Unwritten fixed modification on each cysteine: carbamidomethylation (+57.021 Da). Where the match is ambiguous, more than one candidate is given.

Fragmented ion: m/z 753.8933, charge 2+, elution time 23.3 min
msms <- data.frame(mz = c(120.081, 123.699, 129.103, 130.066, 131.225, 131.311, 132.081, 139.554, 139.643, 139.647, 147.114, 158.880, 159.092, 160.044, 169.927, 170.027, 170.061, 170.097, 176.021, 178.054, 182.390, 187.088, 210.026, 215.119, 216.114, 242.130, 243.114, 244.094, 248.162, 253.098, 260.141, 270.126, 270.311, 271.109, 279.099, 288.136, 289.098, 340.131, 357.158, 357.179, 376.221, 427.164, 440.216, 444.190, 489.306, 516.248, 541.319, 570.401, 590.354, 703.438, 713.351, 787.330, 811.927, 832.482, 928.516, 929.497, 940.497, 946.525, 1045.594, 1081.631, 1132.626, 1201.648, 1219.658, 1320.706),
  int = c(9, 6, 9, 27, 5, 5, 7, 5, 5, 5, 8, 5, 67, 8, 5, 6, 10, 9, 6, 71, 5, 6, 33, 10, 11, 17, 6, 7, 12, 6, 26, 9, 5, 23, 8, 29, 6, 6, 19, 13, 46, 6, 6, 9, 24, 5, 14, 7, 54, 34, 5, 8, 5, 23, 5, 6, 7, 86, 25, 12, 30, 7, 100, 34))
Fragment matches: y1 +K at 147.114, y2 +T at 248.162, y4 +GA at 376.221, y5 +I at 489.306, y6 +T at 590.354, y7 +I at 703.438, y8 +E at 832.482, y9 +N at 946.525, y10 +V at 1045.594, y11 +S at 1132.626, y12 +S at 1219.658, y13 +T at 1320.706, b2 +WT at 288.136, y1-18 at 129.103, y9-18 at 928.516, y9-17 at 929.497, y12-18 at 1201.648, b2-18 at 270.126, b3-18 at 357.158, b4-18 at 444.190, b7-17 at 787.330, a2 at 260.141, int NE at 244.094, int NEI at 357.179, Imm-W at 159.092
First choice: WTSSVNEITIGATK
Estimated probability: 0.99
Mods: none
Elemental formula: C66H107N17O23
Monoisotopic mass: 1505.7726 Da
Precursor mass error: -0.3 ppm
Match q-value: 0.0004
Species: Kuenenia stuttgartiensis
Precursor neutral mass: 1505.772 Da
Order taken from the database: G11-A12

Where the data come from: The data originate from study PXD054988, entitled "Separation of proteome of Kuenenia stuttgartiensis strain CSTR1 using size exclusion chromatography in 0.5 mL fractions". The specimen is from Candidatus Kuenenia stuttgartensis. The enzyme used for digestion was trypsin. Acquisition details: instrument Orbitrap Fusion, fragmentation HCD.